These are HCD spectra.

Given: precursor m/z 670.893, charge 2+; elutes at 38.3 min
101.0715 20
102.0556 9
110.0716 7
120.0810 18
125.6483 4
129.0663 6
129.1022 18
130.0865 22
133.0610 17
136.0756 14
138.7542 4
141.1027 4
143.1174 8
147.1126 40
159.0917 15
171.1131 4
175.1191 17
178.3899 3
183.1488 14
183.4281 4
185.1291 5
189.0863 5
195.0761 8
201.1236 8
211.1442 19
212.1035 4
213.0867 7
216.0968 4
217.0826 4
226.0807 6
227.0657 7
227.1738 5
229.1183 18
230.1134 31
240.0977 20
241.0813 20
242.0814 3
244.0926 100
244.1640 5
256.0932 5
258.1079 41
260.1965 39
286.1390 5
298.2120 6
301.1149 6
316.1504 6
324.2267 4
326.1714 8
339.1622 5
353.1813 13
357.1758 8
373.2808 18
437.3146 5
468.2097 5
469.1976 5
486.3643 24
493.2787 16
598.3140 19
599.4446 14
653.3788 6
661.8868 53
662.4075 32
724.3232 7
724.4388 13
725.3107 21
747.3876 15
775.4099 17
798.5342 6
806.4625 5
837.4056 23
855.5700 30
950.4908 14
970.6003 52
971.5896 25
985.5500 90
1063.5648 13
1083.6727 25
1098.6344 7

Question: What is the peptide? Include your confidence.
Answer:
* QEIDGQALLLLK: high, 99%

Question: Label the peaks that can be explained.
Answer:
  661.8868 parent-18(2+)
  970.6003 y9
  258.1079 b2
  147.1126 y1
  260.1965 y2
  230.1134 a2
  855.5700 y8
  1083.6727 y10
  486.3643 y4
  837.4056 b8-18
  130.0865 y1-17
  725.3107 b7-17
  241.0813 b2-17
  101.0715 a1
  240.0977 b2-18
  129.1022 y1-18
  373.2808 y3
  229.1183 internal ID
  950.4908 b9-18
  599.4446 y5
  353.1813 b3-18
  1063.5648 b10-18
  102.0556 imm. E
  201.1236 internal ID-28
  724.3232 b7-18
  298.2120 internal ALL
  301.1149 internal DGQ
  798.5342 y7
  469.1976 b4-17
  468.2097 b4-18
  185.1291 internal AL
  227.1738 internal LL
  286.1390 internal IDG

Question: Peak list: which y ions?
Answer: y1, y2, y3, y4, y5, y7, y8, y9 and y10.

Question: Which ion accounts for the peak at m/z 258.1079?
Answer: The peak at m/z 258.1079 is the ion b2, which here means the first 2 residues (QE), charge 1+.